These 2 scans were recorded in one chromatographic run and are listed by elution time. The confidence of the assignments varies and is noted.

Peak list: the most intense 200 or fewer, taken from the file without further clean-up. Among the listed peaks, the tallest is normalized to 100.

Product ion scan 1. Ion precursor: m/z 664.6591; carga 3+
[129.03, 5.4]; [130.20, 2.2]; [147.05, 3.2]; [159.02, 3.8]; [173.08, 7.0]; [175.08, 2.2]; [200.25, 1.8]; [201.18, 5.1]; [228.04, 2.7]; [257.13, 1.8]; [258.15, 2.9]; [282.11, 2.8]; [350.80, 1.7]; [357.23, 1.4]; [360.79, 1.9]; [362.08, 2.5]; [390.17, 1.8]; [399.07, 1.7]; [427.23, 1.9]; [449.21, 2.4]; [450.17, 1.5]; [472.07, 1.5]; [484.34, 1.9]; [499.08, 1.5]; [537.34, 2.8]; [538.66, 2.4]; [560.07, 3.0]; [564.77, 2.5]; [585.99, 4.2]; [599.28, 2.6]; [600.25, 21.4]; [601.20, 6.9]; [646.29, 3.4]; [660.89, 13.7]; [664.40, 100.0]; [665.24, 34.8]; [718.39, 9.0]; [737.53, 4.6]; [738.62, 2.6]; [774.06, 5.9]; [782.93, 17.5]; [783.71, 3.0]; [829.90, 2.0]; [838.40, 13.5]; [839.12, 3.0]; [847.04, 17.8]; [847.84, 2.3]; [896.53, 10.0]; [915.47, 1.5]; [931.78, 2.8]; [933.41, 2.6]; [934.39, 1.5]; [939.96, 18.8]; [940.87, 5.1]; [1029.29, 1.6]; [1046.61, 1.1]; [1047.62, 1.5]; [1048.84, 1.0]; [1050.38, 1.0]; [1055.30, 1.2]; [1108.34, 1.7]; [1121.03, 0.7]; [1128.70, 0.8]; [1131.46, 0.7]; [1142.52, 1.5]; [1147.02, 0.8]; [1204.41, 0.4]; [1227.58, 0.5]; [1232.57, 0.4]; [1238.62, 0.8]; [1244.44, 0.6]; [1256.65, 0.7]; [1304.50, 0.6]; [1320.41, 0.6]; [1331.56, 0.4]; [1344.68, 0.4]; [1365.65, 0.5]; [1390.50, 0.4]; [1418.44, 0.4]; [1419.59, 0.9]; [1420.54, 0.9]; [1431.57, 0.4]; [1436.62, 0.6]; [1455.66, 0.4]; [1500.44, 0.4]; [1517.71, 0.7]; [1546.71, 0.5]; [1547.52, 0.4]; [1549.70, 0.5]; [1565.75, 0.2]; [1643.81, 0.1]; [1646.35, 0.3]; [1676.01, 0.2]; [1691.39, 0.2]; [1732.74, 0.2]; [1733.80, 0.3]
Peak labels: 147.05 (y1); 362.08 (y3); 449.21 (y4); 737.53 (y7); 660.89 (y12^2); 718.39 (y13^2); 782.93 (y14^2); 847.04 (y15^2); 896.53 (y16^2); 939.96 (y17^2); 201.18 (b2); 1142.52 (b10); 257.13 (y2-H2O); 258.15 (y2-NH3); 1546.71 (y14-H2O); 774.06 (y14-H2O^2); 282.11 (b3-H2O); 1238.62 (b11-NH3); 173.08 (a2); 738.62 (y7 M+1); 1547.52 (y14-H2O M+1)
Match: LSVQEDGRQEINSSSSQK
Posterior probability: 0.99

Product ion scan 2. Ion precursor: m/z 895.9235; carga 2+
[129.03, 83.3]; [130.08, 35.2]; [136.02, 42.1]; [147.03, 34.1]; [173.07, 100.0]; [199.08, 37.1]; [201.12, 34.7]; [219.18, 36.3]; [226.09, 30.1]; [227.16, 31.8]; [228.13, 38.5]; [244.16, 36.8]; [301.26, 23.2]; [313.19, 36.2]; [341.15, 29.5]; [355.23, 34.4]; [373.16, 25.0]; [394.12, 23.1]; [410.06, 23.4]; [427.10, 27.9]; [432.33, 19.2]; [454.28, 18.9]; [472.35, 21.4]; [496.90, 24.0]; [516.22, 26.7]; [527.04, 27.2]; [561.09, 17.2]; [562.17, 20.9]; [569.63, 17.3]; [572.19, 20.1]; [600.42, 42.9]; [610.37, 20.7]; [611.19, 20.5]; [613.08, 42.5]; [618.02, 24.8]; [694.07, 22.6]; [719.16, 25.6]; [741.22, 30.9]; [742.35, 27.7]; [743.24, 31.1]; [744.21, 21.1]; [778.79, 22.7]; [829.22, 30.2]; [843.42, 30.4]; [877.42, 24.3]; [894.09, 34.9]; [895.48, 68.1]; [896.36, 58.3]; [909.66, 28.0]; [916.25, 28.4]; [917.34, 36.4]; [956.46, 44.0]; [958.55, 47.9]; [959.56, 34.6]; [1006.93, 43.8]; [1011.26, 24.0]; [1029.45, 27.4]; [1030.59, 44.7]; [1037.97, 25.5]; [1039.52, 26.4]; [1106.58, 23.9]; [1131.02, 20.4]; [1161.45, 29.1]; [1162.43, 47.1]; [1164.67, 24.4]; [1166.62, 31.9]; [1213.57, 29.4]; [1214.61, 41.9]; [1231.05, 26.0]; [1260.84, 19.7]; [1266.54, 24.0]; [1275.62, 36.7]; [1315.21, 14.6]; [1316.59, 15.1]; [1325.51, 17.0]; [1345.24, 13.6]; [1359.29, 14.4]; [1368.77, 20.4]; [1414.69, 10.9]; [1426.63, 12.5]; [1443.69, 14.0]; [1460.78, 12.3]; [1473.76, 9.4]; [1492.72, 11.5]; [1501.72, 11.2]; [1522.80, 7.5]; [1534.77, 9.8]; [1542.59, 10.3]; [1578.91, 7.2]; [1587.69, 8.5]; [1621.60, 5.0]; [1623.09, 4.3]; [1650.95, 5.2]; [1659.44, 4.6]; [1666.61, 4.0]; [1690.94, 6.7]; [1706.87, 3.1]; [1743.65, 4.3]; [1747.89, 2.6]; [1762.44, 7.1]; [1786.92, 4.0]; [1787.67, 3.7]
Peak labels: none made
Match: none found

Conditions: Species of origin: Xenopus laevis. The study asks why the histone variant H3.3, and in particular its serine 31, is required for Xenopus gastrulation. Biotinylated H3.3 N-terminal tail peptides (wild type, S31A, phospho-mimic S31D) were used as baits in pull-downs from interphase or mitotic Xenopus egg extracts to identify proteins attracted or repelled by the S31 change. The sample: material: egg extract; extract: biotinylated H3.3 N-terminal tail peptide pull-down, streptavidin beads. Digestion of the proteins employed trypsin. How were the spectra acquired? On Orbitrap Fusion, using HCD. The fragment scans are low resolution (about ±0.5 m/z).